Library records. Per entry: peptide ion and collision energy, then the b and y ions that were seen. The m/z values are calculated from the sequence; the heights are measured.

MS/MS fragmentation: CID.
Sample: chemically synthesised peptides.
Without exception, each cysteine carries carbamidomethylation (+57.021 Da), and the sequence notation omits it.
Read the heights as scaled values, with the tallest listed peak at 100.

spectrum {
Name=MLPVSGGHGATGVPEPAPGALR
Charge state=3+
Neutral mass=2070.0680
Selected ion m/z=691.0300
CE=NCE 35
Masse 454.226 Int. 100 "b10++"
Masse 454.253 Int. 100 "y9++"
Masse 907.445 Int. 75 "b10"
Masse 907.500 Int. 75 "y9"
Masse 582.795 Int. 73 "b13++"
Masse 582.822 Int. 73 "y12++"
Masse 1164.583 Int. 61 "b13"
Masse 1164.637 Int. 61 "y12"
Masse 681.404 Int. 54 "y7"
Masse 913.979 Int. 25 "y20++"
Masse 341.206 Int. 7 "y7++"
Masse 513.314 Int. 7 "y5"
Masse 533.261 Int. 6 "b12++"
Masse 815.918 Int. 4 "y18++"
Masse 631.322 Int. 4 "b14++"
Masse 1065.515 Int. 4 "b12"
Masse 585.307 Int. 4 "b6"
Masse 856.925 Int. 3 "b19++"
Masse 503.788 Int. 3 "y10++"
Masse 810.447 Int. 3 "y8"
Masse 836.408 Int. 3 "b9"
Masse 779.387 Int. 3 "b8"
Masse 779.888 Int. 3 "b17++"
Masse 1008.493 Int. 2 "b11"
Masse 865.453 Int. 2 "y19++"
Masse 1390.678 Int. 2 "b15"
Masse 532.298 Int. 2 "y11++"
Masse 618.341 Int. 2 "y13++"
Masse 390.197 Int. 2 "b8++"
Masse 828.414 Int. 2 "b18++"
Masse 584.352 Int. 2 "y6"
Masse 245.132 Int. 2 "b2"
Masse 744.369 Int. 2 "b16++"
Masse 504.750 Int. 1 "b11++"
Masse 1063.589 Int. 1 "y11"
Masse 892.443 Int. 1 "b20++"
Masse 772.402 Int. 1 "y17++"
Masse 948.985 Int. 1 "b21++"
Masse 359.240 Int. 1 "y3"
Masse 528.285 Int. 1 "b5"
Masse 416.262 Int. 1 "y4"
Masse 288.203 Int. 1 "y2"
Masse 970.521 Int. 1 "y21++"
Masse 342.185 Int. 1 "b3"
Masse 441.253 Int. 1 "b4"
Masse 1006.568 Int. 1 "y10"
Masse 1235.674 Int. 1 "y13"
Masse 715.381 Int. 1 "y15++"
Masse 418.708 Int. 1 "b9++"
}

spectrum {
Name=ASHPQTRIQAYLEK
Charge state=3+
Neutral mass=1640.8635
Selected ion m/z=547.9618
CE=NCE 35
Masse 673.875 Int. 100 "y11++"
Masse 748.386 Int. 14 "b13++"
Masse 742.404 Int. 7 "y12++"
Masse 627.323 Int. 5 "b11++"
Masse 296.135 Int. 5 "b3"
Masse 683.865 Int. 4 "b12++"
Masse 625.349 Int. 3 "y10++"
Masse 521.247 Int. 3 "b5"
Masse 510.273 Int. 3 "b9++"
Masse 510.795 Int. 3 "y8++"
Masse 261.127 Int. 2 "b5++"
Masse 446.243 Int. 1 "b8++"
Masse 389.239 Int. 1 "y3"
Masse 389.701 Int. 1 "b7++"
Masse 623.340 Int. 1 "y5"
Masse 276.155 Int. 1 "y2"
Masse 778.395 Int. 1 "b7"
Masse 561.319 Int. 1 "y9++"
Masse 622.294 Int. 1 "b6"
Masse 751.398 Int. 1 "y6"
Masse 864.483 Int. 1 "y7"
Masse 891.480 Int. 1 "b8"
Masse 785.920 Int. 1 "y13++"
Masse 552.303 Int. 1 "y4"
Masse 393.188 Int. 1 "b4"
Masse 376.203 Int. 1 "y6++"
Masse 312.174 Int. 1 "y5++"
Masse 197.098 Int. 1 "b4++"
Masse 195.123 Int. 1 "y3++"
Masse 1020.584 Int. 1 "y8"
Masse 1019.538 Int. 1 "b9"
Masse 1090.575 Int. 1 "b10"
Masse 1121.631 Int. 1 "y9"
Masse 1249.690 Int. 1 "y10"
Masse 159.076 Int. 1 "b2"
Masse 1253.639 Int. 1 "b11"
Masse 1346.743 Int. 1 "y11"
Masse 1366.723 Int. 1 "b12"
}

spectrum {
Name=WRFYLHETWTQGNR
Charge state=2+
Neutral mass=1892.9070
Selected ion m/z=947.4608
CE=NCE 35
Masse 862.417 Int. 100 "y7"
Masse 1032.505 Int. 61 "b7"
Masse 1128.518 Int. 59 "y9"
Masse 903.462 Int. 45 "b6"
Masse 1551.734 Int. 43 "y12"
Masse 766.404 Int. 38 "b5"
Masse 991.459 Int. 35 "y8"
Masse 1241.602 Int. 25 "y10"
Masse 1404.666 Int. 22 "y11"
Masse 761.369 Int. 18 "y6"
Masse 776.371 Int. 17 "y12++"
Masse 343.188 Int. 17 "b2"
Masse 1719.803 Int. 15 "b13"
Masse 860.405 Int. 14 "b13++"
Masse 575.290 Int. 14 "y5"
Masse 1319.632 Int. 12 "b9"
Masse 653.319 Int. 11 "b4"
Masse 474.242 Int. 10 "y4"
Masse 854.421 Int. 8 "y13++"
Masse 1133.553 Int. 8 "b8"
Masse 803.383 Int. 6 "b12++"
Masse 490.256 Int. 6 "b3"
Masse 1420.680 Int. 5 "b10"
Masse 660.320 Int. 5 "b9++"
Masse 346.183 Int. 5 "y3"
Masse 1548.738 Int. 4 "b11"
Masse 774.873 Int. 4 "b11++"
Masse 567.280 Int. 4 "b8++"
Masse 564.763 Int. 3 "y9++"
Masse 1605.760 Int. 3 "b12"
Masse 516.756 Int. 2 "b7++"
Masse 710.844 Int. 2 "b10++"
Masse 621.305 Int. 2 "y10++"
Masse 496.233 Int. 1 "y8++"
Masse 289.162 Int. 1 "y2"
}

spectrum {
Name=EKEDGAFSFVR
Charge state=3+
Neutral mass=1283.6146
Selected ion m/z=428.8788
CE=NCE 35
Masse 328.182 Int. 100 "y5++"
Masse 508.288 Int. 98 "y4"
Masse 421.256 Int. 45 "y3"
Masse 254.648 Int. 34 "y4++"
Masse 389.174 Int. 32 "b7++"
Masse 274.187 Int. 24 "y2"
Masse 655.356 Int. 23 "y5"
Masse 630.273 Int. 21 "b6"
Masse 777.341 Int. 6 "b7"
Masse 315.640 Int. 5 "b6++"
Masse 211.132 Int. 4 "y3++"
Masse 175.119 Int. 3 "y1"
Masse 506.225 Int. 3 "b9++"
Masse 555.759 Int. 2 "b10++"
Masse 502.214 Int. 2 "b4"
Masse 864.373 Int. 1 "b8"
Masse 392.211 Int. 1 "y7++"
Masse 387.187 Int. 1 "b3"
Masse 559.236 Int. 1 "b5"
Masse 514.246 Int. 1 "y9++"
Masse 726.393 Int. 1 "y6"
Masse 258.145 Int. 1 "b2"
Masse 432.690 Int. 1 "b8++"
Masse 280.122 Int. 1 "b5++"
Masse 1011.442 Int. 1 "b9"
}

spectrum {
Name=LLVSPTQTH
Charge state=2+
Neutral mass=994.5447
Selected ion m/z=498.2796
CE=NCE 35
Masse 769.384 Int. 100 "y7"
Masse 670.315 Int. 72 "y6"
Masse 227.175 Int. 48 "b2"
Masse 583.283 Int. 33 "y5"
Masse 385.183 Int. 21 "y3"
Masse 385.196 Int. 21 "y7++"
Masse 413.276 Int. 20 "b4"
Masse 326.244 Int. 19 "b3"
Masse 292.145 Int. 7 "y5++"
Masse 441.738 Int. 5 "y8++"
Masse 486.231 Int. 4 "y4"
Masse 510.329 Int. 3 "b5"
Masse 882.468 Int. 2 "y8"
Masse 840.483 Int. 1 "b8"
Masse 156.077 Int. 1 "y1"
Masse 257.124 Int. 1 "y2"
Masse 739.435 Int. 1 "b7"
Masse 611.376 Int. 1 "b6"
Masse 335.661 Int. 1 "y6++"
}

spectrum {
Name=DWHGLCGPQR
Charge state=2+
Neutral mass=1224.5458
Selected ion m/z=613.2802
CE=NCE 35
Masse 462.727 Int. 100 "y8++"
Masse 555.767 Int. 97 "y9++"
Masse 787.388 Int. 61 "y7"
Masse 439.172 Int. 16 "b3"
Masse 730.366 Int. 12 "y6"
Masse 496.194 Int. 10 "b4"
Masse 457.252 Int. 10 "y4"
Masse 924.447 Int. 9 "y8"
Masse 769.309 Int. 6 "b6"
Masse 1051.441 Int. 5 "b9"
Masse 526.224 Int. 3 "b9++"
Masse 400.230 Int. 3 "y3"
Masse 617.282 Int. 2 "y5"
Masse 826.330 Int. 2 "b7"
Masse 175.119 Int. 2 "y1"
Masse 385.158 Int. 2 "b6++"
Masse 303.178 Int. 1 "y2"
Masse 302.114 Int. 1 "b2"
Masse 923.383 Int. 1 "b8"
Masse 394.198 Int. 1 "y7++"
Masse 305.143 Int. 1 "b5++"
Masse 309.145 Int. 1 "y5++"
Masse 609.278 Int. 1 "b5"
Masse 1110.526 Int. 1 "y9"
}

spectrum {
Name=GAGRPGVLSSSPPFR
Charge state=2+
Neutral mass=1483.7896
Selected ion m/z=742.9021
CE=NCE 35
Masse 1143.616 Int. 100 "y11"
Masse 969.511 Int. 34 "b11"
Masse 890.473 Int. 33 "y8"
Masse 516.293 Int. 23 "y4"
Masse 342.188 Int. 21 "b4"
Masse 777.389 Int. 17 "y7"
Masse 1310.685 Int. 13 "b14"
Masse 1046.563 Int. 11 "y10"
Masse 690.357 Int. 9 "y6"
Masse 595.331 Int. 8 "b7"
Masse 572.311 Int. 8 "y11++"
Masse 603.325 Int. 8 "y5"
Masse 708.415 Int. 7 "b8"
Masse 678.873 Int. 5 "y13++"
Masse 882.479 Int. 5 "b10"
Masse 650.362 Int. 5 "y12++"
Masse 795.447 Int. 3 "b9"
Masse 389.198 Int. 3 "y7++"
Masse 989.541 Int. 3 "y9"
Masse 714.391 Int. 2 "y14++"
Masse 523.785 Int. 2 "y10++"
Masse 439.241 Int. 2 "b5"
Masse 419.240 Int. 2 "y3"
Masse 655.846 Int. 2 "b14++"
Masse 582.312 Int. 2 "b13++"
Masse 398.227 Int. 1 "b9++"
Masse 1066.564 Int. 1 "b12"
Masse 495.274 Int. 1 "y9++"
Masse 1356.738 Int. 1 "y13"
Masse 496.263 Int. 1 "b6"
Masse 533.786 Int. 1 "b12++"
Masse 298.169 Int. 1 "b7++"
Masse 322.187 Int. 1 "y2"
Masse 485.259 Int. 1 "b11++"
Masse 1299.717 Int. 1 "y12"
}

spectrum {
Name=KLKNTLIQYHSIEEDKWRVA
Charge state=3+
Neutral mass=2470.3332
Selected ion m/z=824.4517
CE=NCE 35
Masse 698.456 Int. 100 "b6"
Masse 1115.584 Int. 34 "y18++"
Masse 659.399 Int. 21 "y5"
Masse 1051.537 Int. 17 "y17++"
Masse 766.878 Int. 17 "y12++"
Masse 1232.627 Int. 16 "y10"
Masse 906.978 Int. 15 "b15++"
Masse 774.426 Int. 13 "y6"
Masse 994.515 Int. 13 "y16++"
Masse 663.880 Int. 12 "b11++"
Masse 620.364 Int. 12 "b10++"
Masse 1032.511 Int. 12 "y8"
Masse 943.992 Int. 10 "y15++"
Masse 887.450 Int. 10 "y14++"
Masse 616.817 Int. 10 "y10++"
Masse 1145.595 Int. 9 "y9"
Masse 685.347 Int. 9 "y11++"
Masse 531.304 Int. 9 "y4"
Masse 903.468 Int. 8 "y7"
Masse 811.540 Int. 7 "b7"
Masse 720.422 Int. 7 "b12++"
Masse 1172.126 Int. 6 "y19++"
Masse 1102.662 Int. 6 "b9"
Masse 849.465 Int. 6 "b14++"
Masse 573.301 Int. 5 "y9++"
Masse 516.759 Int. 4 "y8++"
Masse 1064.065 Int. 4 "b17++"
Masse 830.908 Int. 4 "y13++"
Masse 1369.686 Int. 3 "y11"
Masse 971.026 Int. 3 "b16++"
Masse 939.599 Int. 3 "b8"
Masse 345.224 Int. 3 "y3"
Masse 470.303 Int. 3 "b8++"
Masse 585.372 Int. 2 "b5"
Masse 452.238 Int. 2 "y7++"
Masse 370.281 Int. 2 "b3"
Masse 484.324 Int. 2 "b4"
Masse 242.186 Int. 2 "b2"
Masse 1239.721 Int. 2 "b10"
Masse 406.274 Int. 2 "b7++"
Masse 1191.650 Int. 2 "b19++"
Masse 330.203 Int. 1 "y5++"
Masse 1532.749 Int. 1 "y12"
Masse 293.190 Int. 1 "b5++"
Masse 266.156 Int. 1 "y4++"
Masse 387.716 Int. 1 "y6++"
Masse 1660.808 Int. 1 "y13"
Masse 1326.753 Int. 1 "b11"
Masse 1439.837 Int. 1 "b12"
Masse 1568.880 Int. 1 "b13"
Masse 242.666 Int. 1 "b4++"
}

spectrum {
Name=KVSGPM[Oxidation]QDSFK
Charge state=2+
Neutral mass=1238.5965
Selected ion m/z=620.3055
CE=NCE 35
Masse 1012.440 Int. 100 "y9"
Masse 859.398 Int. 49 "b8"
Masse 381.213 Int. 47 "y3"
Masse 1111.509 Int. 39 "y10"
Masse 925.408 Int. 24 "y8"
Masse 506.724 Int. 22 "y9++"
Masse 1093.498 Int. 18 "b10"
Masse 868.387 Int. 13 "y7"
Masse 556.258 Int. 11 "y10++"
Masse 463.208 Int. 9 "y8++"
Masse 434.697 Int. 9 "y7++"
Masse 946.430 Int. 8 "b9"
Masse 228.171 Int. 8 "b2"
Masse 547.253 Int. 6 "b10++"
Masse 496.240 Int. 6 "y4"
Masse 294.181 Int. 5 "y2"
Masse 315.203 Int. 4 "b3"
Masse 372.224 Int. 3 "b4"
Masse 744.371 Int. 3 "b7"
Masse 771.334 Int. 1 "y6"
Masse 473.719 Int. 1 "b9++"
Masse 624.299 Int. 1 "y5"
Masse 430.203 Int. 1 "b8++"
Masse 469.277 Int. 1 "b5"
Masse 235.142 Int. 1 "b5++"
}

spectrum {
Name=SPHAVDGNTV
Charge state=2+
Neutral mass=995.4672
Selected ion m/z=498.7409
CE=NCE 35
Masse 440.201 Int. 100 "b9++"
Masse 778.348 Int. 40 "b8"
Masse 879.396 Int. 32 "b9"
Masse 219.134 Int. 21 "y2"
Masse 492.257 Int. 17 "b5"
Masse 607.283 Int. 16 "b6"
Masse 505.225 Int. 8 "y5"
Masse 390.198 Int. 7 "y4"
Masse 393.188 Int. 5 "b4"
Masse 322.151 Int. 4 "b3"
Masse 185.092 Int. 4 "b2"
Masse 664.305 Int. 4 "b7"
Masse 812.390 Int. 3 "y8"
Masse 604.294 Int. 2 "y6"
Masse 675.331 Int. 2 "y7"
Masse 304.145 Int. 2 "b6++"
Masse 455.225 Int. 2 "y9++"
Masse 333.177 Int. 1 "y3"
Masse 406.698 Int. 1 "y8++"
Masse 246.632 Int. 1 "b5++"
Masse 909.442 Int. 1 "y9"
}

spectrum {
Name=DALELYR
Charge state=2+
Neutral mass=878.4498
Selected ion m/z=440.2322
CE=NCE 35
Masse 580.309 Int. 100 "y4"
Masse 693.393 Int. 63 "y5"
Masse 451.266 Int. 49 "y3"
Masse 347.200 Int. 42 "y5++"
Masse 300.155 Int. 34 "b3"
Masse 187.071 Int. 28 "b2"
Masse 429.198 Int. 27 "b4"
Masse 338.182 Int. 25 "y2"
Masse 542.282 Int. 15 "b5"
Masse 175.119 Int. 5 "y1"
Masse 705.345 Int. 5 "b6"
Masse 382.719 Int. 3 "y6++"
Masse 290.658 Int. 1 "y4++"
Masse 764.430 Int. 1 "y6"
}

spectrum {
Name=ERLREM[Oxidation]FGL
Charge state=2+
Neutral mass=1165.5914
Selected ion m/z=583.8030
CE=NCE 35
Masse 519.282 Int. 100 "y8++"
Masse 518.256 Int. 49 "b8++"
Masse 555.336 Int. 27 "b4"
Masse 342.693 Int. 18 "b5++"
Masse 489.745 Int. 14 "b7++"
Masse 684.379 Int. 14 "b5"
Masse 416.211 Int. 11 "b6++"
Masse 286.151 Int. 8 "b2"
Masse 336.192 Int. 7 "y3"
Masse 881.455 Int. 6 "y7"
Masse 399.235 Int. 5 "b3"
Masse 768.371 Int. 4 "y6"
Masse 612.270 Int. 4 "y5"
Masse 189.123 Int. 3 "y2"
Masse 441.231 Int. 3 "y7++"
Masse 278.172 Int. 2 "b4++"
Masse 831.414 Int. 2 "b6"
Masse 1035.504 Int. 1 "b8"
Masse 1037.556 Int. 1 "y8"
Masse 978.483 Int. 1 "b7"
}